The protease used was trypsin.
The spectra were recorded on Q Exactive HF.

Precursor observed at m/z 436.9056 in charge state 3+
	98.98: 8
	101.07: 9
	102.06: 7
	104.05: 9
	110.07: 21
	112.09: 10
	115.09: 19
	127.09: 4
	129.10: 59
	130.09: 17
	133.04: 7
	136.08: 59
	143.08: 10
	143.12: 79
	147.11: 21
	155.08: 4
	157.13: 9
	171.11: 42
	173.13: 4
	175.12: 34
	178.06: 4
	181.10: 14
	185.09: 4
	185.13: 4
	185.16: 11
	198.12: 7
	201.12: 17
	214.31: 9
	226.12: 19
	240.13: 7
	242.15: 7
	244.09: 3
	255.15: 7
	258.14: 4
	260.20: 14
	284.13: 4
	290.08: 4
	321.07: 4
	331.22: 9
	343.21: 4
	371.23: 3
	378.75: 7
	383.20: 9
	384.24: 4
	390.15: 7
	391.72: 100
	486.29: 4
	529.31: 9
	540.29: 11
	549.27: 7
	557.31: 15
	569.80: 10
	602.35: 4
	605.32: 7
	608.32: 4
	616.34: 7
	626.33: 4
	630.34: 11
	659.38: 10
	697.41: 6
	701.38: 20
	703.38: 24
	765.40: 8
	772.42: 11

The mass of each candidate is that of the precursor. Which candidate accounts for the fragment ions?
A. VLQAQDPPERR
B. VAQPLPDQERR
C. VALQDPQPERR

VALQDPQPERR, labeled C. Match counts for b and y ions: 4 for A, 5 for B and 7 for C.

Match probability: 99%
Fragment annotation: 101.07 [immonium Q], 102.06 [immonium E], 112.09 [immonium R-NH3], 143.12 [a2], 171.11 [b2], 175.12 [y1], 331.22 [y2], 383.20 [y6-NH3(2+)], 391.72 [y6(2+)], 540.29 [y4-NH3], 557.31 [y4], 569.80 [y9(2+)], 605.32 [y10(2+)], 608.32 [int. PQPER], 765.40 [y6-NH3]
Looks chimeric with: VAASGPELK/2 at m/z 436.25, with 147.11 [y1], 242.15 [b3], 260.20 [y2], 486.29 [y4], 630.34 [y6], 701.38 [y7], 772.42 [y8]